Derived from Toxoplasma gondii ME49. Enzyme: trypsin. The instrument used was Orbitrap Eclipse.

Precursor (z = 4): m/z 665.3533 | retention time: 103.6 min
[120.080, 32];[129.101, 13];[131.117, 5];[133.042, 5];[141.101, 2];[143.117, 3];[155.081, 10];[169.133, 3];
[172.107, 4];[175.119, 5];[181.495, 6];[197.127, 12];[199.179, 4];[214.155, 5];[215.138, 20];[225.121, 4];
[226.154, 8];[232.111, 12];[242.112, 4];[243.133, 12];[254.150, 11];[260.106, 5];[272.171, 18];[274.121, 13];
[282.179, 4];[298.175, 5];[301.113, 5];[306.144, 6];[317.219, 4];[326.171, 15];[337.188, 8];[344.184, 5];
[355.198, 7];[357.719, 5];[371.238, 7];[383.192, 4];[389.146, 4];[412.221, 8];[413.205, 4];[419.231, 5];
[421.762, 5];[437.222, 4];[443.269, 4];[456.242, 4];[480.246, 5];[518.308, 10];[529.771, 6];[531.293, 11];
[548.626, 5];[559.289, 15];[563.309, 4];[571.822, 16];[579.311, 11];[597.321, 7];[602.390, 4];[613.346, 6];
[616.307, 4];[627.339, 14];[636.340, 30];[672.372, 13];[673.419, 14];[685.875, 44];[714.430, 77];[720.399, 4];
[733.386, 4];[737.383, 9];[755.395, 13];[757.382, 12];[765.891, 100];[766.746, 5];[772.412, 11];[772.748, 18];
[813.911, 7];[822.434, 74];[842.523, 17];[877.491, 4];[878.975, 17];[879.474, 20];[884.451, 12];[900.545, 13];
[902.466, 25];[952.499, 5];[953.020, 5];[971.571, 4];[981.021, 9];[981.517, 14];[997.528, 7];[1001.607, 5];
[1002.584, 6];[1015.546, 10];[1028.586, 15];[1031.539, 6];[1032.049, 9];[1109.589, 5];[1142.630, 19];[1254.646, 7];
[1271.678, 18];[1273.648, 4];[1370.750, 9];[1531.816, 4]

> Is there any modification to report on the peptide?
Yes: carbamidomethylation on C12.

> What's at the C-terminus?
R, arginine.

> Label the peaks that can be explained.
175.119 is y1 +R | 272.171 is y2 +P | 371.238 is y3 +V | 518.308 is y4 +F | 714.430 is y6 +PV | 357.719 is y6^2+ | 842.523 is y7 +K | 421.762 is y7^2+ | 971.571 is y8 +E | 1028.586 is y9 +G | 1142.630 is y10 +N | 571.822 is y10^2+ | 1271.678 is y11 +E | 636.340 is y11^2+ | 1370.750 is y12 +V | 685.875 is y12^2+ | 765.891 is y13^2+ +C(cam) | 822.434 is y14^2+ +L | 548.626 is y14^3+ | 878.975 is y15^2+ +I | 952.499 is y16^2+ +F | 981.021 is y17^2+ +G | 1031.539 is y18^2+ +T | 1109.589 is y20^2+ +GV | 772.412 is y21^3+ +P | 243.133 is b2 +EL | 344.184 is b3 +T | 597.321 is b6 +PGV | 755.395 is b8 +TG | 902.466 is b9 +F | 1015.546 is b10 +I | 563.309 is y10-17^2+ | 1254.646 is y11-17 | 627.339 is y11-18^2+ | 757.382 is y13-17^2+ | 813.911 is y14-17^2+ | 225.121 is b2-18 | 326.171 is b3-18 | 480.246 is b5-18 | 579.311 is b6-18 | 737.383 is b8-18 | 884.451 is b9-18 | 997.528 is b10-18 | 215.138 is a2 | 155.081 is internal PG | 169.133 is internal PV-28 | 197.127 is internal PV | 226.154 is internal KP | 232.111 is internal C(cam)V-28 | 254.150 is internal PGV | 260.106 is internal C(cam)V | 274.121 is internal LC(cam) | 301.113 is internal ENG | 306.144 is internal TGF | 337.188 is internal EKP-18 | 355.198 is internal EKP | 389.146 is internal C(cam)VE | 412.221 is internal GEKP | 419.231 is internal TGFI | 443.269 is internal PVFV | 559.289 is internal PGVTGF | 120.080 is Imm-F | 133.042 is Imm-C(cam) | 772.748 is y21^3+ iso1 | 879.474 is y15^2+ iso1 | 981.517 is y17^2+ iso1 | 1032.049 is y18^2+ iso1

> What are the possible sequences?
1. ELTPGVTGFILC(cam)VENGEKPVFVPR - 0.99

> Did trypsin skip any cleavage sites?
It has none.

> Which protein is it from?
Transmembrane protein (TGME49_258870, S8F787), residues 569 to 592.